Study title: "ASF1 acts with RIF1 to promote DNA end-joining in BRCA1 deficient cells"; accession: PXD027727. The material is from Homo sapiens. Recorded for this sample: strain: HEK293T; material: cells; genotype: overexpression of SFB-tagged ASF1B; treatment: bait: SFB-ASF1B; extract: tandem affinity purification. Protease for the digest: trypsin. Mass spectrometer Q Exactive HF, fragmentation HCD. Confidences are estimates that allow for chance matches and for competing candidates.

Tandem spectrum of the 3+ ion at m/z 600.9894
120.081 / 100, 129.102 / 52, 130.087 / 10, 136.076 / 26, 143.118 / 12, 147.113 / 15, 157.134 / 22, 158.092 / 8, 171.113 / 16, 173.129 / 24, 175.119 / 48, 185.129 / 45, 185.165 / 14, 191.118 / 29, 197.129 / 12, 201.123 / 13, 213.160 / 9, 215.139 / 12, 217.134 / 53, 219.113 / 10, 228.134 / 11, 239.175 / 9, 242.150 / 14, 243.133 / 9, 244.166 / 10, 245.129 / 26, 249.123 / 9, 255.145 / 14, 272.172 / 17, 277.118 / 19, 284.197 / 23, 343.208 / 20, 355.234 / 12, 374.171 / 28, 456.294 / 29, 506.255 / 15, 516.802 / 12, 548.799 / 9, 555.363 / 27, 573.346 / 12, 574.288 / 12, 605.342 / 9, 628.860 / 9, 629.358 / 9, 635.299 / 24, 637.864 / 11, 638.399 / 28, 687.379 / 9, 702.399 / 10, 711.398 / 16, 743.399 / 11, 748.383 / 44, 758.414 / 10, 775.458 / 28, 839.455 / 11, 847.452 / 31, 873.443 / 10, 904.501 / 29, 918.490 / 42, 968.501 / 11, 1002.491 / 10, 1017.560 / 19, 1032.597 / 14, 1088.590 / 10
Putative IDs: {"FAPFEIKEHM(ox)VLAPR": "99%"}
Mods: oxidation on M10; Calculated mass: 1799.9393 Da; Explained intensity: 43%; Bond coverage: 12 of 14; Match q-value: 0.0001; Measured neutral mass: 1799.946 Da
Fragment assignments: 120.081 imm(F); 175.119 y1; 904.501 y8-CH4SO; 191.118 a2; 456.294 y4; 638.399 y6-CH4SO; 775.458 y7-CH4SO; 374.171 int PFE; 555.363 y5; 284.197 int VLA; 343.208 y3; 272.172 y2; 711.398 y12-CH4SO^2; 255.145 y2-NH3; 1032.597 y9-CH4SO; 573.346 y10-CH4SO^2; 516.802 y9-CH4SO^2; 743.399 y12^2; 839.455 y7; 968.501 y8; 219.113 b2; 702.399 y6; 548.799 y9^2; 605.342 y10^2; 158.092 y1-NH3